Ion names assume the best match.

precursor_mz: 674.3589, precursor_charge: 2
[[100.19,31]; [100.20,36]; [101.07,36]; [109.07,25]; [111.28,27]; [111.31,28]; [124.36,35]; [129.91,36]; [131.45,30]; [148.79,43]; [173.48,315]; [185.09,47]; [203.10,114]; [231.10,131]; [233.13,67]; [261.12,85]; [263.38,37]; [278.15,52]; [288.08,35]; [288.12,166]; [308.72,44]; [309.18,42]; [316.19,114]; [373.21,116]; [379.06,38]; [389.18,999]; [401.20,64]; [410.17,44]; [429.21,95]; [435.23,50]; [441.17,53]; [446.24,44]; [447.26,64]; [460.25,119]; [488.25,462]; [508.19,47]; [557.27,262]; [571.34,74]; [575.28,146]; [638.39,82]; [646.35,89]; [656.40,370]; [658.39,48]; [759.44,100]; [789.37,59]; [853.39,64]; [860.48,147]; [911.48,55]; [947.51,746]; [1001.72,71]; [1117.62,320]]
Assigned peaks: 947.51 (y8) | 1117.62 (y10) | 288.12 (b3) | 860.48 (y7) | 231.10 (b2) | 373.21 (a4) | 203.10 (a2) | 759.44 (y6) | 401.20 (b4) | 658.39 (y5) | 101.07 (Imm-Q)
ID: TEGISTTELLQR (almost certain, 99%)
Calculated mass: 1346.7042 Da
Precursor error: -0.7 ppm
Share of listed intensity explained: 31%
Bonds covered: 6 of 11
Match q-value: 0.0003
Protein's organism: Schizosaccharomyces japonicus
Residues whose order the peaks leave open: T1-E2, E8-R12

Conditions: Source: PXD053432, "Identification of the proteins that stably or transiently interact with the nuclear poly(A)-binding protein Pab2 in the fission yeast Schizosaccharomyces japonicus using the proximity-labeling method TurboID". The material is from Schizosaccharomyces japonicus. Proteolysis: trypsin. Mass spectrometer: Orbitrap Fusion. Fragmentation method: HCD.